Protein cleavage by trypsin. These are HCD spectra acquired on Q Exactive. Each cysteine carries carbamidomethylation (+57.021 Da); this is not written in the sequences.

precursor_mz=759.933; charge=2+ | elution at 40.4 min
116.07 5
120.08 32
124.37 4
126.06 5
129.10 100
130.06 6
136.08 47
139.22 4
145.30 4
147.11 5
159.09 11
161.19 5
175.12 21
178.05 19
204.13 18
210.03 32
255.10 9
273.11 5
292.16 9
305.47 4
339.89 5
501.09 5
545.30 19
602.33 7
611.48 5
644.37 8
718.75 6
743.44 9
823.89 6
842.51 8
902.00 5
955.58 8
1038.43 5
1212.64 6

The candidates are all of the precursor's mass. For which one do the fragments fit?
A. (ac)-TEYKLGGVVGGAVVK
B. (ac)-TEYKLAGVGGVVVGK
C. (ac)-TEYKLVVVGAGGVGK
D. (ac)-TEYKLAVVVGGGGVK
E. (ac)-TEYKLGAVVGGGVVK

Choice C ((ac)-TEYKLVVVGAGGVGK). Matches (b and y ions) = 4 for A, 5 for B, 8 for C, 4 for D and 4 for E.

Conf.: secure, 99%
Peak assignments: 147.11 is y1 +K; 204.13 is y2 +G; 545.30 is y7; 644.37 is y8 +V; 743.44 is y9 +V; 842.51 is y10 +V; 955.58 is y11 +L; 273.11 is b2 +(ac)-TE; 129.10 is y1-H2O; 255.10 is b2-H2O; 116.07 is a1; 136.08 is imm Y